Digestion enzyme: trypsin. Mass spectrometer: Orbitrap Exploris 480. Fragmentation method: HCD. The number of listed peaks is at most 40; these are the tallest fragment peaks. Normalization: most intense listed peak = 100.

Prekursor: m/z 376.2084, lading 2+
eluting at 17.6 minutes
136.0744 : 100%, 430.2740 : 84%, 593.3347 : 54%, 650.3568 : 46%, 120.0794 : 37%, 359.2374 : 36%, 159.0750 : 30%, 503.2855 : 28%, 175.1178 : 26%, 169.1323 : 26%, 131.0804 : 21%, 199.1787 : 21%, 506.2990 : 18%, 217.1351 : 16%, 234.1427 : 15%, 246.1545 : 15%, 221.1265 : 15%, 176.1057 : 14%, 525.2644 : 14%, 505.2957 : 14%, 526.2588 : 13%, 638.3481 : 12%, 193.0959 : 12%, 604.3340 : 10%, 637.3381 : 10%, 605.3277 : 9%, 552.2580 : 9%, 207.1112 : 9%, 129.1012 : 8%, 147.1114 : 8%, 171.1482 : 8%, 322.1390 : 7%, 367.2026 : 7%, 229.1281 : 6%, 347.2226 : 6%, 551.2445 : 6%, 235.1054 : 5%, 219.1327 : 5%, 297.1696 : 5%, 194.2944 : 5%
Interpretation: TGYALAR [high, 99%]
Modifications: none
Precursor error: -0.3 ppm
Bonds covered: 6 of 6
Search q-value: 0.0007
Stretches of unproven order: none
Peak assignments:
136.0744 : 100% <immonium Y>, 430.2740 : 84% <y4>, 593.3347 : 54% <y5>, 650.3568 : 46% <y6>, 120.0794 : 37% <?>, 359.2374 : 36% <y3>, 159.0750 : 30% <b2>, 503.2855 : 28% <?>, 175.1178 : 26% <y1>, 169.1323 : 26% <?>, 131.0804 : 21% <a2>, 199.1787 : 21% <?>, 506.2990 : 18% <?>, 217.1351 : 16% <?>, 234.1427 : 15% <?>, 246.1545 : 15% <y2>, 221.1265 : 15% <?>, 176.1057 : 14% <?>, 525.2644 : 14% <?>, 505.2957 : 14% <?>, 526.2588 : 13% <?>, 638.3481 : 12% <?>, 193.0959 : 12% <?>, 604.3340 : 10% <?>, 637.3381 : 10% <?>, 605.3277 : 9% <?>, 552.2580 : 9% <?>, 207.1112 : 9% <int YA-CO>, 129.1012 : 8% <?>, 147.1114 : 8% <?>, 171.1482 : 8% <?>, 322.1390 : 7% <b3>, 367.2026 : 7% <p-H2O^2>, 229.1281 : 6% <y2-NH3>, 347.2226 : 6% <?>, 551.2445 : 6% <?>, 235.1054 : 5% <int YA>, 219.1327 : 5% <?>, 297.1696 : 5% <y5^2>, 194.2944 : 5% <?>